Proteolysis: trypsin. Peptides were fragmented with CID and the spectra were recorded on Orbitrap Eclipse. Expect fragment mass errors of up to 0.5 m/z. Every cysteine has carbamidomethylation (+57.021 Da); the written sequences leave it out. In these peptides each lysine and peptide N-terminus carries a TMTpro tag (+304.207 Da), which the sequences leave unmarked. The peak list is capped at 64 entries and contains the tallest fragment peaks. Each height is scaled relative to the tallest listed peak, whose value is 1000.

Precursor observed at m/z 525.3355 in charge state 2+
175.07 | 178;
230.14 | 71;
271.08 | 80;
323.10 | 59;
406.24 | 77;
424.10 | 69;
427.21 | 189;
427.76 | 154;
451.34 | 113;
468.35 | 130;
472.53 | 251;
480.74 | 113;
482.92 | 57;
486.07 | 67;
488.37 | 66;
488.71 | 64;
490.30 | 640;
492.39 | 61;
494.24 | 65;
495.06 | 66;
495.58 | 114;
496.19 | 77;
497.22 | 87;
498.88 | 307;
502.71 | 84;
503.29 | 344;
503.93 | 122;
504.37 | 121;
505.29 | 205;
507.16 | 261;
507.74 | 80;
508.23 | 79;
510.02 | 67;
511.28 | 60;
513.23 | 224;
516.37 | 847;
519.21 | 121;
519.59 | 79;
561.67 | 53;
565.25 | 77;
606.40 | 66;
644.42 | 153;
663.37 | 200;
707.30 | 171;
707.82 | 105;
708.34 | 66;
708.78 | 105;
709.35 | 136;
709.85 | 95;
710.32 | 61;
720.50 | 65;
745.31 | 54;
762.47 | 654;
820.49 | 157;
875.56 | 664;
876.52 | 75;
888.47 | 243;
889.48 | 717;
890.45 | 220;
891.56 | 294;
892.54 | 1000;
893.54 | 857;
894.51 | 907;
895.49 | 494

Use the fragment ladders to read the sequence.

The precursor ion (m/z 525.3355, charge 2+) has a neutral mass of 1048.656 Da.

Stepping through the b ions from the N-terminus, beginning from a proton (1.007):
b1 406.24: +405.23 = T with the terminal +304.21
b2 505.29: +99.05 = V
b3 606.40: +101.11 = T
b4 663.37: +56.97 = G
b5 762.47: +99.10 = V
b6 875.56: +113.09 = L/I
Remainder from the last b ion to MH+ minus water: 156.09 = R

Matched peptide: TVTGVIR. Calculated mass: 1048.657 Da. These steps cannot tell L from I.

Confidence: 95%
Peak annotations: y1 (175.07), y6 (644.42), b1 (406.24), b2 (505.29), b3 (606.40), b4 (663.37), b5 (762.47), b6 (875.56), y2-17 (271.08), y4-17 (427.21), precursor-18(2+) (516.37), b6 iso1 (876.52)